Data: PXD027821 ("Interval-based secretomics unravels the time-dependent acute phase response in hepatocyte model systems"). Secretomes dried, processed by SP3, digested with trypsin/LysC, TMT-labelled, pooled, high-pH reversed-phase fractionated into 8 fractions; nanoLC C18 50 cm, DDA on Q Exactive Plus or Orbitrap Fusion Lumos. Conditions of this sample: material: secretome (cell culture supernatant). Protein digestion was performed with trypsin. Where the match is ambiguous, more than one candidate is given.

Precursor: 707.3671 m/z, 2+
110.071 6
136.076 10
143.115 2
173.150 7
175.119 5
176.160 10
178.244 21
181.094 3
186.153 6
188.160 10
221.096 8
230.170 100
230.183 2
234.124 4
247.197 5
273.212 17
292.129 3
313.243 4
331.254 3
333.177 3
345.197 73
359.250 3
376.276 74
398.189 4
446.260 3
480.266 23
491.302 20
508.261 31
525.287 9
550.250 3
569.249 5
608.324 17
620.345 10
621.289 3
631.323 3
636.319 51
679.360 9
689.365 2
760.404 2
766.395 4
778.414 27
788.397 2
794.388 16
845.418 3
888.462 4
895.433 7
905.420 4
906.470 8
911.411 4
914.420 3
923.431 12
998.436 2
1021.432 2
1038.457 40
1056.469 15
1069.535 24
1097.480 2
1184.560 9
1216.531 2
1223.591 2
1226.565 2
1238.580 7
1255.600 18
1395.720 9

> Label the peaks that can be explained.
- y1 +K[TMT6plex], 376.276
- y2 +D, 491.302
- y3 +E, 620.345
- y5 +AS, 778.414
- y6 +Q, 906.470
- y7 +Y, 1069.535
- b1 +[TMT6plex]-D, 345.197
- b2 +Y, 508.261
- b3 +Q, 636.319
- b5 +AS, 794.388
- b6 +E, 923.431
- b7 +D, 1038.457
- y1-NH3, 359.250
- y4-H2O, 689.365
- y5-H2O, 760.404
- y6-H2O, 888.462
- b6-H2O, 905.420
- b7-NH3, 1021.432
- a2, 480.266
- a3, 608.324
- a5, 766.395
- a6, 895.433
- YQ internal, 292.129
- immonium Y, 136.076
- whole tag, 230.170

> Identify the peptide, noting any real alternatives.
[TMT6plex]-DYQASEDK[TMT6plex]
Confidence: confident